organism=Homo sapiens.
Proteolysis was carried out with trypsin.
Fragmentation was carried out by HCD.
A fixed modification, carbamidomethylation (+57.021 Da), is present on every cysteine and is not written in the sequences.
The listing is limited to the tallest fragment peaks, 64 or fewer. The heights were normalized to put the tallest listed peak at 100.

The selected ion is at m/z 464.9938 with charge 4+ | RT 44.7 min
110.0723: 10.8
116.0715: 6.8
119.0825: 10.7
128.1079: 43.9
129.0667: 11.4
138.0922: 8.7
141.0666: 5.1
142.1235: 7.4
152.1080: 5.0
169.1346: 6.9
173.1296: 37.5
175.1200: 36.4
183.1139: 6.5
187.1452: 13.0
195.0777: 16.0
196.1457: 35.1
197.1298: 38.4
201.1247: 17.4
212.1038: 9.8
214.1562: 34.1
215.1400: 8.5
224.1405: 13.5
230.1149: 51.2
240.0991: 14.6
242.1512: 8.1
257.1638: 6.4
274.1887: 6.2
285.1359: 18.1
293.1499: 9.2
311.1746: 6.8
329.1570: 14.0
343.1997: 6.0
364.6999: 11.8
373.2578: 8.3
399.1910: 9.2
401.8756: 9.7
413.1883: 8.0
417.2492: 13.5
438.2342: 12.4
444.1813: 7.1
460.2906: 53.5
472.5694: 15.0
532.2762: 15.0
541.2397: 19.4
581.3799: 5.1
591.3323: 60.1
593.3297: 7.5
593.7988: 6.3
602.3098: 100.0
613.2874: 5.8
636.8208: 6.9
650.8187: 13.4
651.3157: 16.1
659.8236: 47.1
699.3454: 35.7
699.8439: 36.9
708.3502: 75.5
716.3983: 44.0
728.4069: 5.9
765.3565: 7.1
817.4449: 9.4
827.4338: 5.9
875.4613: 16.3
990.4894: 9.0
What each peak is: H immonium (110.0723) | a2 (173.1296) | y1 (175.1200) | b2-H2O (183.1139) | b2 (201.1247) | int(TQ-H2O) (212.1038) | int(QL-CO) (214.1562) | int(TQ) (230.1149) | int(QL) (242.1512) | y2-NH3 (257.1638) | y2 (274.1887) | int(FH) (285.1359) | b3-H2O (311.1746) | int(N(deam)GR) (329.1570) | int(TQL) (343.1997) | y6^2 (364.6999) | y3 (373.2578) | y10^3 (401.8756) | y7^2 (438.2342) | y4 (460.2906) | y12^3 (472.5694) | int(PN(deam)GRD) (541.2397) | y5 (591.3323) | y10-NH3^2 (593.7988) | y10^2 (602.3098) | y11-H2O^2 (650.8187) | y11-NH3^2 (651.3157) | y11^2 (659.8236) | b12^2 (699.3454) | y12-NH3^2 (699.8439) | y12^2 (708.3502) | y7 (875.4613) | y8 (990.4894)
Best hit: VTQLPN(deam)GRDFHMSVVR - 99%
Chemical formula: C80H129N25O24S
Precursor error: +5.3 ppm
Share of listed intensity explained: 67%
Bond coverage: 12 of 15
Organism: Homo sapiens
Observed mass: 1855.946 Da
Residues whose order the peaks leave open: V1-T2, Q3-L4, G7-R8